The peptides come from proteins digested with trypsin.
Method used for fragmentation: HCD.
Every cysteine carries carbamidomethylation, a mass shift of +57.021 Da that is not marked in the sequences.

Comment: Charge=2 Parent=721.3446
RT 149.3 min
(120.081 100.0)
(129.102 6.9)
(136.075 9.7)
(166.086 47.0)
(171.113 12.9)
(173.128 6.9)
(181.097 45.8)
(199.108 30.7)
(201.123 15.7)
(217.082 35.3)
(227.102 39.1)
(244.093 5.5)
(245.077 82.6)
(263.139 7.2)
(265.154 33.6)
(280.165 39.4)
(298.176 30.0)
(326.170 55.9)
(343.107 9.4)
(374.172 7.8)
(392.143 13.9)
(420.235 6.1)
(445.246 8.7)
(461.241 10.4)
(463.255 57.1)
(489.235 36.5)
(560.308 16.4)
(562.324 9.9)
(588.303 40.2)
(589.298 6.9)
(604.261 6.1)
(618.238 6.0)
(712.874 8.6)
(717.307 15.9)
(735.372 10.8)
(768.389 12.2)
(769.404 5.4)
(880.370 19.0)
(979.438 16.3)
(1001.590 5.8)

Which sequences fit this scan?
  DEFPEVYVPTVF: high

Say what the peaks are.
166.086 (y1); 265.154 (y2); 463.255 (y4); 562.324 (y5); 245.077 (b2); 392.143 (b3); 618.238 (b5); 717.307 (b6); 880.370 (b7); 979.438 (b8); 445.246 (y4-H2O); 217.082 (a2); 171.113 (internal-PT-CO); 173.128 (internal-TV-CO); 181.097 (internal-PT-H2O); 199.108 (internal-PT); 201.123 (internal-TV); 227.102 (internal-PE); 263.139 (internal-VY); 280.165 (internal-VPT-H2O); 298.176 (internal-VPT); 326.170 (internal-PEV); 374.172 (internal-EFP); 461.241 (internal-YVPT); 489.235 (internal-PEVY); 588.303 (internal-PEVYV); 120.081 (imm F); 136.075 (imm Y)

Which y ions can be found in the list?
y1, y2, y4 and y5.

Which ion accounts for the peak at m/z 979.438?
The m/z 979.438 peak is b8, meaning the first 8 residues (DEFPEVYV), charge 1+.

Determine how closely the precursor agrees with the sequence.
Compared with the calculated m/z (721.3479), the error amounts to -4.6 ppm.